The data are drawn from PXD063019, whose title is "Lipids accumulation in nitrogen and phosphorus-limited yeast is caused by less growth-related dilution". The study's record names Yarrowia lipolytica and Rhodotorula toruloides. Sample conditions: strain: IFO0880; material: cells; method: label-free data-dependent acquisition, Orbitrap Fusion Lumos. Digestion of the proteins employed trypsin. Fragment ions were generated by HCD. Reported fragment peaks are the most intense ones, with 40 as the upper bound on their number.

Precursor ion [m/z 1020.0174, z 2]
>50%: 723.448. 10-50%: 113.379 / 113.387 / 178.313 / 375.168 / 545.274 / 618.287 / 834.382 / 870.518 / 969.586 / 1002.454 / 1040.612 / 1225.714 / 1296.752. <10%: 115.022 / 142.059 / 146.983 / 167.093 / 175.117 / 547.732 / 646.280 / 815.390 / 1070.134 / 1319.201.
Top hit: NQQNEEAGQAVFPPQLLR
Reliability: 90%
Modified residues: none; Bonds covered: 7 of 17; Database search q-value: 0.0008; Observed mass: 2038.020 Da
Ions assigned: y1 = 175.117 | y6 = 723.448 | y7 = 870.518 | y8 = 969.586 | y9 = 1040.612 | y11 = 1225.714 | y12 = 1296.752